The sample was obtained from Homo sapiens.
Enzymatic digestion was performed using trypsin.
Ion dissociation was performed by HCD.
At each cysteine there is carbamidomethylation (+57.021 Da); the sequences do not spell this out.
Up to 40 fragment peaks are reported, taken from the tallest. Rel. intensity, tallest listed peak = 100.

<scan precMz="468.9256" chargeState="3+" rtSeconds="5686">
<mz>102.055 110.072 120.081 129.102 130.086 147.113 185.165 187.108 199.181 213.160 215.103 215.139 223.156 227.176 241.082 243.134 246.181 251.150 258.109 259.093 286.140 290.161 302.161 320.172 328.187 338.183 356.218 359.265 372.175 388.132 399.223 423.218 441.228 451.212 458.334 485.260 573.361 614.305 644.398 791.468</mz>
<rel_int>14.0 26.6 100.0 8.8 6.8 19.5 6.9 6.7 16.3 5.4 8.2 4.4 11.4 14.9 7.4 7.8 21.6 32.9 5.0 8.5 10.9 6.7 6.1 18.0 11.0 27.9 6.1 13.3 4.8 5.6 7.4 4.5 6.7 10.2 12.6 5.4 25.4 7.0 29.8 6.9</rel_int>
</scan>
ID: LLEQ[Deamidated]EFADVIVK
Reliability: 0.99
Other possibilities: none found
Mods: deamidation on Q4; Precursor error: +0.1 ppm; Bonds covered: 10 of 11; Protein match: Cornulin (CRNN, Q9UBG3); Position in protein: 36-47
Ions assigned: imm. F = 120.081; y6 = 644.398; y5 = 573.361; y2 = 246.181; y1 = 147.113; a2 = 199.181; b2 = 227.176; imm. E = 102.055; y3 = 359.265; y4 = 458.334; internal-DVI = 328.187; internal-ADV = 286.140; y1-H2O = 129.102; internal-EQ[Deamidated] = 259.093; internal-DV = 215.103; internal-LE = 243.134; internal-ADVI = 399.223; internal-EQ[Deamidated]-H2O = 241.082; b5 = 614.305; y7 = 791.468; internal-VI-CO = 185.165; y1-NH3 = 130.086; internal-DV-CO = 187.108; b3 = 356.218; internal-EQ[Deamidated]E = 388.132; b4 = 485.260; internal-VI = 213.160; internal-LEQ[Deamidated] = 372.175; internal-LE-CO = 215.139